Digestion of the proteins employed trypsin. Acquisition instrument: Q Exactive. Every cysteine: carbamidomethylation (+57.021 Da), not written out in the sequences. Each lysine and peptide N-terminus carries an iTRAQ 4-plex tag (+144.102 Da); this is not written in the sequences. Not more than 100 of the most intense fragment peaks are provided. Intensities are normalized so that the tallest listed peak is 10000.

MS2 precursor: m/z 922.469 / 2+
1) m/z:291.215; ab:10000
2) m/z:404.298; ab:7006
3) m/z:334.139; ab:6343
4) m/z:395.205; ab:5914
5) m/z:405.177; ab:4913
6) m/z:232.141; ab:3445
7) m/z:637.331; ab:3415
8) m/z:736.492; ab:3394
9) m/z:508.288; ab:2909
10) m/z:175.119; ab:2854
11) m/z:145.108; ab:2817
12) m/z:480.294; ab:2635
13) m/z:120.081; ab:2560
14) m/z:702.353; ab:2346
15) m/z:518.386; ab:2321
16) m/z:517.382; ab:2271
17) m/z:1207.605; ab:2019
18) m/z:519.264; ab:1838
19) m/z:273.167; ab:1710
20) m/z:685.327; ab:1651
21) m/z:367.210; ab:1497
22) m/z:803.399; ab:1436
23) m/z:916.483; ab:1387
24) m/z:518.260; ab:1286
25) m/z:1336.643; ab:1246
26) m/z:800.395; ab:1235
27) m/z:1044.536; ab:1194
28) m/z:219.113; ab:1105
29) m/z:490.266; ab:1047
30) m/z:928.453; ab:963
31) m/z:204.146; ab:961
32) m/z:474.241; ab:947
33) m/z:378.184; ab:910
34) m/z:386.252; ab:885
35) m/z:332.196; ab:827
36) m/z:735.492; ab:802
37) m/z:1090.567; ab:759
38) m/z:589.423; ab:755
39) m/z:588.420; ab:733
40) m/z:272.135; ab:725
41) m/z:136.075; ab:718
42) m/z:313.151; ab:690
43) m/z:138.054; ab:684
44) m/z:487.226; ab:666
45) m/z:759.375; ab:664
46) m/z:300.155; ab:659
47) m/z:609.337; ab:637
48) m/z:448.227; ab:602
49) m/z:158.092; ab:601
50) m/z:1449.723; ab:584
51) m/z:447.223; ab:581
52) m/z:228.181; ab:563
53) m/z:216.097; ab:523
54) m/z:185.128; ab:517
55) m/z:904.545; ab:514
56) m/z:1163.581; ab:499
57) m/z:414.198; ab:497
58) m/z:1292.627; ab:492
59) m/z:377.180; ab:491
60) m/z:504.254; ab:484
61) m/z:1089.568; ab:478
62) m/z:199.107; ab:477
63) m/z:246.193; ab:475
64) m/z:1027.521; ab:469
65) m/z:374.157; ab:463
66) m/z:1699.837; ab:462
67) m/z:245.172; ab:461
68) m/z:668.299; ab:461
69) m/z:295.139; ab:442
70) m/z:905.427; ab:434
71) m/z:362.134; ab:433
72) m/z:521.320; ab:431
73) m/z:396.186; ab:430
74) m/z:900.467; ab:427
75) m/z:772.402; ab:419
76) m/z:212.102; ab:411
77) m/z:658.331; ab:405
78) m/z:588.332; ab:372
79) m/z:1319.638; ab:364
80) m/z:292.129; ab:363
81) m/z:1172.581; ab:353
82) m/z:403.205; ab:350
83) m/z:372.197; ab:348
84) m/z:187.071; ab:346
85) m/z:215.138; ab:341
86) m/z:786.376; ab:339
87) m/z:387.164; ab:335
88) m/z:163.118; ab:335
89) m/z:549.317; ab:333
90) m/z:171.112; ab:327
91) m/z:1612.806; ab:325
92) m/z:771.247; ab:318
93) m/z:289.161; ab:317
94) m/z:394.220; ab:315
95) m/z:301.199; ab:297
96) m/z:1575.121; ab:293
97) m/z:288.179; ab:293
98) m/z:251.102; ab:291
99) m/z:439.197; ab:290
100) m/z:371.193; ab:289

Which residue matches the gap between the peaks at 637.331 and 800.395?
The two peaks differ by 163.064; this matches tyrosine (Y), residue mass 163.063.

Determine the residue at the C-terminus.
R, arginine.

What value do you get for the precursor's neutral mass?
Take the m/z, subtract 1.00728, multiply what remains by 2, and you get 1842.923 Da.

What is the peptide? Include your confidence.
* SYIEYQLTPTNTNR, 0.99

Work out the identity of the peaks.
175.12 = y1, 289.16 = y2, 504.25 = y4, 702.35 = y6, 803.40 = y7, 916.48 = y8, 1044.54 = y9, 1207.61 = y10, 1336.64 = y11, 1449.72 = y12, 1612.81 = y13, 232.14 = b1, 395.21 = b2, 508.29 = b3, 637.33 = b4, 800.40 = b5, 928.45 = b6, 158.09 = y1-NH3, 272.14 = y2-NH3, 372.20 = y3-H2O, 487.23 = y4-NH3, 685.33 = y6-NH3, 786.38 = y7-NH3, 1027.52 = y9-NH3, 204.15 = a1, 367.21 = a2, 480.29 = a3, 609.34 = a4, 772.40 = a5, 295.14 = int. PTN-H2O, 300.16 = int. TPT, 313.15 = int. PTN, 414.20 = int. TPTN, 136.08 = imm Y, 145.11 = tag ion

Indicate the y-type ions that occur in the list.
y1, y2, y4, y6, y7, y8, y9, y10, y11, y12 and y13.

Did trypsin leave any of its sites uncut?
No.

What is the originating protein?
Sorting nexin-9 (Snx9, Q91VH2), residues 268 to 281.